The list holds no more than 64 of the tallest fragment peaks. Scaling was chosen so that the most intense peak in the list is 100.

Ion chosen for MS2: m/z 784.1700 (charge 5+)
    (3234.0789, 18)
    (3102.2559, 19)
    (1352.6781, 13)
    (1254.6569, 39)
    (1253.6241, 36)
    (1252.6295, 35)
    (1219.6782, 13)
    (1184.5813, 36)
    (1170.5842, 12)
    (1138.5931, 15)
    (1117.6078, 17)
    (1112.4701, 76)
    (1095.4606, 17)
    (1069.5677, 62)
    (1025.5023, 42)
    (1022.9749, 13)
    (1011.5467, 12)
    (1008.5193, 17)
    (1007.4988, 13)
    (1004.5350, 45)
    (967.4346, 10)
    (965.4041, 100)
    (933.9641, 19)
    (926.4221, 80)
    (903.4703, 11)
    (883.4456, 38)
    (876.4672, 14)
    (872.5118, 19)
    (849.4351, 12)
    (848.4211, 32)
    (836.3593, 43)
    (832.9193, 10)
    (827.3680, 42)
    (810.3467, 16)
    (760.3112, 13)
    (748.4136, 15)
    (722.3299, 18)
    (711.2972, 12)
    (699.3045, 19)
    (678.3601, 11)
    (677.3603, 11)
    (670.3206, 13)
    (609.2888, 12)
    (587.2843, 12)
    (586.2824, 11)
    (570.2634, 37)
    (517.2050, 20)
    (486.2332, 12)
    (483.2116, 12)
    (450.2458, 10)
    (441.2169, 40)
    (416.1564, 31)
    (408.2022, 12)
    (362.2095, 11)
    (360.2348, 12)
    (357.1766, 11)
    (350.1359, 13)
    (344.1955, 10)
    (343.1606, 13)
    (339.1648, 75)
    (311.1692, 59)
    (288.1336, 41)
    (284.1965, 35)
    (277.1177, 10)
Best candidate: AQAHAENNEFITWNDIQAC(cam)VDHVNLVVQEEHER via the M+1 peak [0.80] / AQAHAENNEFITWNDIQAC(cam)VDHVN(deam)LVVQEEHER [0.05] / other [0.15]
Source protein: Ras GTPase-activating-like protein IQGAP1 (IQGAP1, P46940)
Organism: Homo sapiens
Observed mass: 3915.814 Da (M+1 peak)
Annotated peaks, taking the likeliest candidate: 277.1177 is y4-NH3(2+); 343.1606 is internal NDI; 344.1955 is internal FIT-H2O; 357.1766 is internal DIQ; 362.2095 is internal FIT; 408.2022 is b4; 416.1564 is internal WND; 441.2169 is y3; 483.2116 is b9(2+); 517.2050 is internal TWND; 570.2634 is y4; 699.3045 is y5; 722.3299 is b7; 810.3467 is y6-NH3; 827.3680 is y6; 836.3593 is b8; 926.4221 is y7; 965.4041 is b9; 1007.4988 is y8-H2O; 1022.9749 is y17-NH3(2+); 1025.5023 is y8; 1095.4606 is b10-NH3; 1112.4701 is b10; 1138.5931 is y9; 1252.6295 is y10; 1253.6241 is y10 13C

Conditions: The biological source of the sample is Homo sapiens. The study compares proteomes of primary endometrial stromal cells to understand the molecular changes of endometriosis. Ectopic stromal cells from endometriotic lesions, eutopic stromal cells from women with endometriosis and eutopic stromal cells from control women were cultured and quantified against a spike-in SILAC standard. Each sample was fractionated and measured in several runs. The sample: material: eutopic endometrial stromal cells; clinical group: control (no endometriosis); method: SILAC spike-in standard, Q Exactive LC-MS/MS. The protease used was trypsin. Fragmentation: HCD.